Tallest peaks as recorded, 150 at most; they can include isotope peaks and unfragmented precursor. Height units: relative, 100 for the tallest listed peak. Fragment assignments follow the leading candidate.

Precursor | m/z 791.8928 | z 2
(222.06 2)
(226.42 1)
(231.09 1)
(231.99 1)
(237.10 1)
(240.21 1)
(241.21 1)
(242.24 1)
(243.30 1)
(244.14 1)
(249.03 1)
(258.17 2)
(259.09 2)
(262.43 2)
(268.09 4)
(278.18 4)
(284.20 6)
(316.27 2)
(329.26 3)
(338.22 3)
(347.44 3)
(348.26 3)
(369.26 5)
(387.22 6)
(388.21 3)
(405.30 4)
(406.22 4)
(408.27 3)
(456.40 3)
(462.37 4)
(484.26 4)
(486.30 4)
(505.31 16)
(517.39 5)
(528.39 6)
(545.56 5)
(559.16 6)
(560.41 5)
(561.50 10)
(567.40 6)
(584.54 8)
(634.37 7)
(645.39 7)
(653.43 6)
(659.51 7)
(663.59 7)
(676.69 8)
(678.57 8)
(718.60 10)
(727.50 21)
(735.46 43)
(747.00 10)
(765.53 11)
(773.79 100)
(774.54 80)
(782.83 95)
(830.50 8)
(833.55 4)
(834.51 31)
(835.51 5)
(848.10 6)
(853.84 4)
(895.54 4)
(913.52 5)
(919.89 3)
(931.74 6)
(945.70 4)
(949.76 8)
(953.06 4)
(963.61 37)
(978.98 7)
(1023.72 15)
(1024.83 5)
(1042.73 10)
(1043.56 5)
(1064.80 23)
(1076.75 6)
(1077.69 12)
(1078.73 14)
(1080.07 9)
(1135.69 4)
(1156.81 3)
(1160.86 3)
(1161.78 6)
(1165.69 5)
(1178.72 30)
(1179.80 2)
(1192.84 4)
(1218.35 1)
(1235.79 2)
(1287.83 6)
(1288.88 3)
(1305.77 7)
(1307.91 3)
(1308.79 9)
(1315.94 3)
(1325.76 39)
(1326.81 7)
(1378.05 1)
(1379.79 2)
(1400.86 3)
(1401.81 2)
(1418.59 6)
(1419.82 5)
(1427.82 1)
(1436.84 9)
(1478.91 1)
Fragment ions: 240.21: b2-H2O, 258.17: b2, 278.18: y2, 405.30: b3, 505.31: y4, 634.37: y5, 663.59: y11++, 718.60: y12-H2O++ or y6-NH3, 727.50: y12++, 735.46: y6, 782.83: parent-H2O++, 830.50: b7-H2O, 834.51: y7, 835.51: y7 13C, 949.76: b8, 963.61: y8, 1064.80: y9, 1078.73: b9, 1178.72: y10, 1179.80: y10 13C, 1287.83: b11-H2O, 1288.88: b11-H2O 13C, 1305.77: b11, 1308.79: y11-NH3, 1325.76: y11, 1326.81: y11 13C, 1436.84: b12
Best match: EKFNTEVTENLMK
Reliability: 0.99
Modified residues: none | Chemical formula: C68H111N17O24S | Cleavages seen: 11 of 12 | Observed mass: 1581.771 Da | Stretches of unproven order: N10-L11

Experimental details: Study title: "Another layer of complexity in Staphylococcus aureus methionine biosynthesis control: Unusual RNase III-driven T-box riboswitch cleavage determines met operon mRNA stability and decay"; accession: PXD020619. Species: Staphylococcus aureus subsp. aureus str. Newman. Recorded for this sample: strain: Newman; material: cells; medium: chemically defined medium without methionine; treatment: methionine addition after methionine deprivation; dose: 10 mM methionine. Enzymatic digestion was performed using trypsin. MS2 resolution: low (0.5 m/z tolerance).